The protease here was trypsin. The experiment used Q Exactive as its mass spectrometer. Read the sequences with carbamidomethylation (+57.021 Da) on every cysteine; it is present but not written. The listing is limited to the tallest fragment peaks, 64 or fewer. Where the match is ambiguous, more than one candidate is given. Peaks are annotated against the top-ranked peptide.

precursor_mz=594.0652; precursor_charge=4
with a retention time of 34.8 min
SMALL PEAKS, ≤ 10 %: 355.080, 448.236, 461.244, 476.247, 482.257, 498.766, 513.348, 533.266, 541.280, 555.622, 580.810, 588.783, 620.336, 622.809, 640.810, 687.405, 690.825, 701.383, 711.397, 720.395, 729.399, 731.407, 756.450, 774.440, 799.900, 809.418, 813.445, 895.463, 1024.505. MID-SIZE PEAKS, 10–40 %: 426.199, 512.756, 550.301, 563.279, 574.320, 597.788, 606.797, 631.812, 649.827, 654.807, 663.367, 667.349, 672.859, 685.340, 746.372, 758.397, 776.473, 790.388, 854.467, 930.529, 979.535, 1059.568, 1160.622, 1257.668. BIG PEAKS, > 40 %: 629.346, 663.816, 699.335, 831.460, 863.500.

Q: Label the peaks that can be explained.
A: {"y5": 550.301, "y7": 776.473, "y8": 863.500, "b6": 701.383, "b7": 758.397, "b8": 895.463, "b8++": 448.236, "b9": 1024.505, "b9++": 512.756, "b10++": 563.279, "b11++": 606.797, "b12++": 663.816, "b13++": 699.335, "b15+++": 533.266, "b8-CH4SO": 831.460, "b11-H2O++": 597.788, "b12-H2O++": 654.807, "b13-NH3++": 690.825, "b15-H2O++": 790.388}

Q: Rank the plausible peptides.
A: ARIM(+15.99)NVGHETSNALSLINAFAK
Probability: 99%
Not ruled out: none found

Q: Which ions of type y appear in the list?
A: y5, y7 and y8.

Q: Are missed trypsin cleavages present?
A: The sequence shows 1: after R2.

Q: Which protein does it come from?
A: Ripening-related protein-like (Q8L8T0), residues 179 to 200; it is shared, with other genes numbering 2.

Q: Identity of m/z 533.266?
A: For m/z 533.266, the assignment is b15+++: the first 15 residues (ARIMNVGHETSNALS), charge 3+.